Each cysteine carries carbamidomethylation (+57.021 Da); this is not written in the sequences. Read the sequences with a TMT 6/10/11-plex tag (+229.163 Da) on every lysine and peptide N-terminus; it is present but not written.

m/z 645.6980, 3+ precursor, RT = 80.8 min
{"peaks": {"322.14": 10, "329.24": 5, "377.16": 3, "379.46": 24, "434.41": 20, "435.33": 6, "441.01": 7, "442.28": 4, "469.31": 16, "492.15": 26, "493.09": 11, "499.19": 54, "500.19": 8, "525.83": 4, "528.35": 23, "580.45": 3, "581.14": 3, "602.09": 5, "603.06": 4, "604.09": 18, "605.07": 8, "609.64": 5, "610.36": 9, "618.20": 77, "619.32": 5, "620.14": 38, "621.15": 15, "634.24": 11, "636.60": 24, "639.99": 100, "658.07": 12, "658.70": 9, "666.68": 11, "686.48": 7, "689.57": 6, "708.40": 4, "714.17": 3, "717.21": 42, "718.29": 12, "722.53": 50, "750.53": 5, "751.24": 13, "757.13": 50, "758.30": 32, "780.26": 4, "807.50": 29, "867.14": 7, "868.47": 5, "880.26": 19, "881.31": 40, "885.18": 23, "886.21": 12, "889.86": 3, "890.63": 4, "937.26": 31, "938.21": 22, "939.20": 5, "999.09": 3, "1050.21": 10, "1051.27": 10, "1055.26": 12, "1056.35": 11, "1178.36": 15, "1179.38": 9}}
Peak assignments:
y6 757.13
b10++ 722.53
b4 717.21
b13++ 881.31
y5 620.14
y6 M+1 758.30
b6 937.26
b12++ 807.50
y4 492.15
y7 885.18
y9++ 528.35
b6 M+1 938.21
b5 880.26
b3 604.09
y5 M+1 621.15
b8 1178.36
b11++ 751.24
b4 M+1 718.29
y7 M+1 886.21
b9++ 658.07
y9 1055.26
y11++ 666.68
y4 M+1 493.09
b8 M+1 1179.38
b3 M+1 605.07
y5-H2O 602.09
y10++ 609.64
Leading candidate: FINLYGLQHQGIFR
Est. probability: 99%
PTMs: only the fixed ones
Error: -0.4 ppm
From protein: SLIT-ROBO Rho GTPase-activating protein 1 (Srgap1, Q91Z69)
Taxon: Mus musculus

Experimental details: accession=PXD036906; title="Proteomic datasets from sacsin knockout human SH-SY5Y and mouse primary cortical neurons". Sample source (organism): Mus musculus. Protein digestion was performed with trypsin. The spectra were recorded with CID fragmentation. Fragment masses are of low resolution, good to about 0.5 m/z.